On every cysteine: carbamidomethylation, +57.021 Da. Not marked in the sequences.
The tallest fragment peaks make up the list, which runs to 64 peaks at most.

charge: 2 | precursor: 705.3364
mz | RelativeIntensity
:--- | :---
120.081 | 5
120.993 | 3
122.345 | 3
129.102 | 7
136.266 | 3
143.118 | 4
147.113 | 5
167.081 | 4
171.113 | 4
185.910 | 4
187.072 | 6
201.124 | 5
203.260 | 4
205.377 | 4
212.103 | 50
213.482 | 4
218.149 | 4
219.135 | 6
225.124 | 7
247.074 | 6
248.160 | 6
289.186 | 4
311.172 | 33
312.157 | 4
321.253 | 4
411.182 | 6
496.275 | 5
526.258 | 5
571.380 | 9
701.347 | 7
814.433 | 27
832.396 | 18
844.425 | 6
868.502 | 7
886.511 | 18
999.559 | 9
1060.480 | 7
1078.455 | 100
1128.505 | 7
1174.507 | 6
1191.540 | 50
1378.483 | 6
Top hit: KLTDNEMMDLLS [0.90]
Modified residues: none
Molecular formula: C58H100N14O22S2
Mass error: +0.3 ppm
Bond coverage: 4 of 11
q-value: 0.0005
Source protein: SCY1-like protein 2 (LOC113500054, A0A7E5W7P2)
Observed mass: 1408.658 Da
Residues the ladder does not order: K1-E6, M8-D9, L11-S12
Ions assigned: 201.124 is y2-H2O, 219.135 is y2, 701.347 is b6, 832.396 is b7, 1078.455 is b9, 1174.507 is b10-NH3, 1191.540 is b10

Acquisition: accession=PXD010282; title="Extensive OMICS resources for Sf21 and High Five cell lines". Species listed for the study: Spodoptera frugiperda and Trichoplusia ni. Experimental condition: strain: High Five; material: cells; extract: tryptic peptides, high pH reversed-phase prefractionated; method: MaxQuant Andromeda peak list, HCD FTMS. Enzymatic digestion was performed using trypsin. Charge deconvolution was applied to those fragments whose charge was readable.